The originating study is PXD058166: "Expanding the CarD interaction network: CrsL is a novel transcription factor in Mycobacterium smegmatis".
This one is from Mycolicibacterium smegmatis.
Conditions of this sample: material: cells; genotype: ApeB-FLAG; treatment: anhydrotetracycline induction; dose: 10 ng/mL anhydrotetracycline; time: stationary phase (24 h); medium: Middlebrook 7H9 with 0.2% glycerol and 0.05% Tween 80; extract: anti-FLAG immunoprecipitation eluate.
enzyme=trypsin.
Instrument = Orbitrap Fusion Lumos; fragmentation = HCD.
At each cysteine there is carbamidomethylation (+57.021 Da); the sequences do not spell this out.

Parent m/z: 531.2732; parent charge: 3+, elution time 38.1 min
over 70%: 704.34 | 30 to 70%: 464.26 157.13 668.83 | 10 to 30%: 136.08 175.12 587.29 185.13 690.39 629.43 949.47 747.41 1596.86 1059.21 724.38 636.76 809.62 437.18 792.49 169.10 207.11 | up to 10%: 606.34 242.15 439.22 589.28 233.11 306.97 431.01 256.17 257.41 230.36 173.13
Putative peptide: ALAYMDLRPGTPMR
Match confidence: 90%
PTMs: none
Chemical formula: C69H114N20O19S2
Calculated monoisotopic mass: 1590.8011 Da
Error: -2.1 ppm
Share of listed intensity explained: 55%
Cleavages seen: 5 of 13
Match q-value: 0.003
Protein's organism: Mycolicibacterium smegmatis
Neutral mass: 1590.798 Da
Residues whose order the peaks leave open: A1-L2, M5-D6, L7-M13
Matched peaks: 175.12 is y1 | 464.26 is y8 2+ | 587.29 is y10 2+ | 668.83 is y11 2+ | 704.34 is y12 2+ | 185.13 is b2 | 256.17 is b3 | 157.13 is a2 | 136.08 is immonium Y